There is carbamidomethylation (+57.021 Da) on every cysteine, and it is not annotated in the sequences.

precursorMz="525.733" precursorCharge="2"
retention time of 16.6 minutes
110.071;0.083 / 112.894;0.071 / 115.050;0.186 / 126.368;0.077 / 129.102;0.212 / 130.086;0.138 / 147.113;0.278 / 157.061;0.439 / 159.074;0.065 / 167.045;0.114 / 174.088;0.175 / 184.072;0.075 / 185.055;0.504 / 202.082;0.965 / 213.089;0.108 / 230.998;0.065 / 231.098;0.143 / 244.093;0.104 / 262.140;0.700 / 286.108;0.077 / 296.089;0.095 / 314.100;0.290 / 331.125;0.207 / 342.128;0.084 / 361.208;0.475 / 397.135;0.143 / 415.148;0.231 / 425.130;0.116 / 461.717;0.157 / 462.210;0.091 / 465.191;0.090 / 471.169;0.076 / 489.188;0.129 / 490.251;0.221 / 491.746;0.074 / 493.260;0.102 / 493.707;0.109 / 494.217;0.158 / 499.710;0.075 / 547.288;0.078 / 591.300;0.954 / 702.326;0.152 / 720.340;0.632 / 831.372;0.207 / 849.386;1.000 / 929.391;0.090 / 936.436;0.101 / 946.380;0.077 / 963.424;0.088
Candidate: SNEETEVDK
Match confidence: 99%
Formula: C41H67N11O21
Theoretical neutral mass: 1049.4513 Da
Matched intensity: 70%
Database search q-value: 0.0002
Source protein: Programmed cell death protein 4 (RvY_07243-1, A0A1D1V417)
Location: 28-36
Taxon: Ramazzottius varieornatus
Order not fixed by the main ion series: none
Peak annotations:
* 129.102 = y1-H2O
* 130.086 = y1-NH3
* 147.113 = y1
* 174.088 = a2
* 184.072 = b2-H2O
* 185.055 = b2-NH3
* 202.082 = b2
* 213.089 = int ET-H2O
* 231.098 = int ET
* 244.093 = int NE
* 262.140 = y2
* 314.100 = b3-NH3
* 331.125 = b3
* 361.208 = y3
* 490.251 = y4
* 591.300 = y5
* 702.326 = y6-H2O
* 720.340 = y6
* 831.372 = y7-H2O
* 849.386 = y7
* 963.424 = y8

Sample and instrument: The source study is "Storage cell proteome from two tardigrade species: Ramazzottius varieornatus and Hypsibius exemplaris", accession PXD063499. The study covers Ramazzottius varieornatus and Hypsibius exemplaris. Experimental condition: material: storage cells; treatment: starved 48 h. Protease: trypsin. The instrument was Orbitrap Exploris 480, and the fragmentation method was HCD.